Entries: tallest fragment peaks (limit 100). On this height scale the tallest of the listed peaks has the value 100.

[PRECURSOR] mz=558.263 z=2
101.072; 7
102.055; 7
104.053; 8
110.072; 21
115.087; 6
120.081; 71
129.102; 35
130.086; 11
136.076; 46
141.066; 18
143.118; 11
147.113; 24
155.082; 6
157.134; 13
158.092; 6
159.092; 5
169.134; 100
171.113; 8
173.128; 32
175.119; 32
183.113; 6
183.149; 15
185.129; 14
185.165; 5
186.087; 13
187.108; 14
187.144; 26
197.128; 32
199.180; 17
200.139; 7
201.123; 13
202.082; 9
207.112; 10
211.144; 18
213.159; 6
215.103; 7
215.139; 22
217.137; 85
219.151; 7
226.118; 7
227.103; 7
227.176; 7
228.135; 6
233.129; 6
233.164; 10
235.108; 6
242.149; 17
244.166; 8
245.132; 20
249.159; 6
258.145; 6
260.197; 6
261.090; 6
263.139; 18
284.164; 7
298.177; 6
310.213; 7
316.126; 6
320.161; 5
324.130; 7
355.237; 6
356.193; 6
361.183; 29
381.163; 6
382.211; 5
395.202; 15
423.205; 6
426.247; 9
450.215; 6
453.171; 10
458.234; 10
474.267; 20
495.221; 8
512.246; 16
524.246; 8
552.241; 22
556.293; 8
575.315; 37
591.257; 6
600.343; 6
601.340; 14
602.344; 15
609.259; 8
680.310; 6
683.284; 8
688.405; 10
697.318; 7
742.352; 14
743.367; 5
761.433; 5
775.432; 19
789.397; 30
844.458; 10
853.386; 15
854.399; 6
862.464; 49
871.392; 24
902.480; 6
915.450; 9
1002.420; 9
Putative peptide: LMEGEHVGPF
Confidence in the match: moderate, 80%
Other candidates: nothing close
Matched peaks: y2 +PF 263.14; y3 +G 320.16; y5 +HV 556.29; y7 +GE 742.35; y8 +E 871.39; b2 +LM 245.13; b8 853.39; a2 217.14; internal-GEH 324.13; internal-EGEH 453.17; immonium E 102.06; immonium M 104.05; immonium H 110.07; immonium F 120.08

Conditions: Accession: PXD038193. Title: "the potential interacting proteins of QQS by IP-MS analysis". Taxonomy: Arabidopsis thaliana. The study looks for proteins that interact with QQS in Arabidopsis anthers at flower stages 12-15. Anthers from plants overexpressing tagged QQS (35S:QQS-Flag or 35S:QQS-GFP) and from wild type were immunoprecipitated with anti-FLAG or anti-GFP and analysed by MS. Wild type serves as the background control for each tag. Sample conditions: material: anthers; time: flower stage 12-15; genotype: wild type; extract: anti-FLAG immunoprecipitation. The peptides come from proteins digested with trypsin. Setup: LTQ, HCD.